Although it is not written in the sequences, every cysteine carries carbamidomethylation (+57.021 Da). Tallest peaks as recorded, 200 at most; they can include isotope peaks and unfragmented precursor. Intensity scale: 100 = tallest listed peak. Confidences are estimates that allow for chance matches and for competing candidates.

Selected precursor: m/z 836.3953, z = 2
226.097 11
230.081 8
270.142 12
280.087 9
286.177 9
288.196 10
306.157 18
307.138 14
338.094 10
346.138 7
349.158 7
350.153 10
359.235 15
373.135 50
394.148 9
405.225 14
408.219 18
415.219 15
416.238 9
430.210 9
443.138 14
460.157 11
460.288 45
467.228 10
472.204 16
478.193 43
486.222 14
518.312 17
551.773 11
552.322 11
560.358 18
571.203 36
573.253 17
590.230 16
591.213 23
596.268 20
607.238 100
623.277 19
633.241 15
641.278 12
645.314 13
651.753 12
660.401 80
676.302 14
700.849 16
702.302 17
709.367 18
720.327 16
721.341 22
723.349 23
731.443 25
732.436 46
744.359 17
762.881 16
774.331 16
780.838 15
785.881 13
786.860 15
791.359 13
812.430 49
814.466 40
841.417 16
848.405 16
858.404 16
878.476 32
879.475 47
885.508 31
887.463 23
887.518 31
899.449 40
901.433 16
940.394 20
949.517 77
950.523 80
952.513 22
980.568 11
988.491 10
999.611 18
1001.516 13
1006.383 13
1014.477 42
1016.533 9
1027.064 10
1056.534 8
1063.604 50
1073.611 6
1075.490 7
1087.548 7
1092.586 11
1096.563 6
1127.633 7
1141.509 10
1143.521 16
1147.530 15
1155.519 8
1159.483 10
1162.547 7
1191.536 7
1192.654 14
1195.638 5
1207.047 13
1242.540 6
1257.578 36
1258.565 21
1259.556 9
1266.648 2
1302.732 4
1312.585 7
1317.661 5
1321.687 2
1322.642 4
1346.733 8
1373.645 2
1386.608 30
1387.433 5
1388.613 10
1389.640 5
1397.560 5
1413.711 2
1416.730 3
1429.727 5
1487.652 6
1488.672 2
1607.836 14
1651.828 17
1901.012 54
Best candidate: VSVENEDSYMLVMR (prob. 0.99)
Mods: none
Formula: C70H114N18O25S2
Mass error: +7.0 ppm
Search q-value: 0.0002
Protein match: Phosphatidylinositol 5-phosphate 4-kinase type-2 gamma (Pip4k2c, Q91XU3)
Organism: Mus musculus
Measured neutral mass: 1670.776 Da
Stretches of unproven order: S2-V3, S8-M10, M13-R14
Matched peaks: 286.177 = b3+, 306.157 = y2+, 405.225 = y3+, 415.219 = b4+, 518.312 = y4+, 641.278 = b6-NH3+, 786.860 = y13++, 899.449 = y7+, 1014.477 = y8+, 1143.521 = y9+, 1386.608 = y11+

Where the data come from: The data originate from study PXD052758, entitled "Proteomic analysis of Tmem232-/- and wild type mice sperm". Origin (species): Mus musculus. The sample was digested using trypsin. MS used: timsTOF Pro. The peak lists were processed by MaxQuant, which moves fragments of known charge to their 1+ m/z.